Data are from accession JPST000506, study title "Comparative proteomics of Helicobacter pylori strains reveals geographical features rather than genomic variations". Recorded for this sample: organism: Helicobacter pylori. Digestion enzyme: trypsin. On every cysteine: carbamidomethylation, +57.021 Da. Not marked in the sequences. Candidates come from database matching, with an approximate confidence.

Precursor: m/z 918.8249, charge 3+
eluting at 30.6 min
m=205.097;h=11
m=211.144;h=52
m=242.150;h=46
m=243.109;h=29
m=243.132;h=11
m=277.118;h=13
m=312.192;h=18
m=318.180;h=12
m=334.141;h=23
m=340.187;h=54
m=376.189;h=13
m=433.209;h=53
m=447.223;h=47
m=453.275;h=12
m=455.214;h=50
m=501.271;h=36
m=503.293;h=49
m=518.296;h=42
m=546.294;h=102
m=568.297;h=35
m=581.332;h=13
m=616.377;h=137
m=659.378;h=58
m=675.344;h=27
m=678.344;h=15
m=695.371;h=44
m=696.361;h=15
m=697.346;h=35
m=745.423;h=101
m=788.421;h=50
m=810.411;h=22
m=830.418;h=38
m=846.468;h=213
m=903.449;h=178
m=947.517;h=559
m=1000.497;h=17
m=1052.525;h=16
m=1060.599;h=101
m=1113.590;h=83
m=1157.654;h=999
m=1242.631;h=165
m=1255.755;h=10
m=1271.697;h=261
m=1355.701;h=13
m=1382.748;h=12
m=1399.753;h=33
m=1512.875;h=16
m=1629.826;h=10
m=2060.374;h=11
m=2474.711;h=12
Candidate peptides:
1) LGFEVLEDPLELQNPITTELNTLR (prob. 0.99)
Modified residues: none; Bond coverage: 18 of 23; Protein match: Phenylalanine--tRNA ligase beta subunit (pheT, P56145); Protein positions: 505-528; Protein's organism: Helicobacter pylori; Measured neutral mass: 2753.453 Da; Stretches of unproven order: L1-F3, N21-R24
Fragment annotation: 1157.65 (y10) | 947.52 (y8) | 1271.70 (y11) | 846.47 (y7) | 903.45 (b8) | 1242.63 (b11) | 616.38 (y5) | 546.29 (b5) | 1060.60 (y9) | 745.42 (y6) | 1113.59 (b10) | 659.38 (b6) | 340.19 (PLE internal) | 433.21 (GFEV internal) | 211.14 (PL internal) | 788.42 (b7) | 455.21 (LEDP internal) | 503.29 (y4) | 447.22 (b4) | 242.15 (LQ internal) | 695.37 (PLELQN internal) | 518.30 (a5) | 1399.75 (y12) | 243.11 (QN internal) | 334.14 (GFE internal) | 312.19 (PIT internal) | 1000.50 (b9) | 581.33 (PLELQ internal) | 376.19 (FEV internal) | 277.12 (FE internal) | 1355.70 (b12) | 1382.75 (y12-17) | 453.28 (PLEL internal) | 318.18 (b3) | 205.10 (GF internal) | 243.13 (LE internal)